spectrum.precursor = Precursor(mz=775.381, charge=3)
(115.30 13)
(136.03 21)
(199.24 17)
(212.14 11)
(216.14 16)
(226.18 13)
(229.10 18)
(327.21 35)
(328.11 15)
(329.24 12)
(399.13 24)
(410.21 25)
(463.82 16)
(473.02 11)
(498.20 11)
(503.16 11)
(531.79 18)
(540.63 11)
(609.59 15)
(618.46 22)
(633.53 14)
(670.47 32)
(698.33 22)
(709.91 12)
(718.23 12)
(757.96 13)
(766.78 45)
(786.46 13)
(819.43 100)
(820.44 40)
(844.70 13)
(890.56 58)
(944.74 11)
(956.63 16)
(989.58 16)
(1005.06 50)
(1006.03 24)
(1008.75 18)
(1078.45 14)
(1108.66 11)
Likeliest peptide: QRYGLPNDYPMVAPNYAAQR
Confidence: strong
Runners-up: none close
Modified residues: none | Formula: C103H154N30O30S | Species: Methylorubrum extorquens | Measured neutral mass: 2323.121 Da | Stretches of unproven order: Q1-L5, P6-D8, P10-M11, P14-R20
Annotated peaks:
| m/z | ion |
|---|---|
| 136.03 | imm(Y) |
| 410.21 | y7++ |
| 473.02 | b8++ |
| 609.59 | y11++ |
| 618.46 | b5 |
| 718.23 | b12++ |
| 819.43 | y7 |
| 820.44 | y7 isotope |
| 890.56 | y8 |
| 989.58 | y9 |

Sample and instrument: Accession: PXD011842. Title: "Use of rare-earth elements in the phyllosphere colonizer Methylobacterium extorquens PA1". The biological material was derived from Methylorubrum extorquens PA1. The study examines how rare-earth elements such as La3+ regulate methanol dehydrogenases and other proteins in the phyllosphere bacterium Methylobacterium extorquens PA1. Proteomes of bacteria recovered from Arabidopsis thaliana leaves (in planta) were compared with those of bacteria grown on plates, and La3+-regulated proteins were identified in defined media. Sample conditions: strain: PA1; material: bacterial cells; setting: in planta (Arabidopsis thaliana phyllosphere). The digestion used trypsin. Recorded with HCD fragmentation (instrument: Orbitrap Fusion). Fragments were measured at unit resolution, so match them within 0.5 m/z.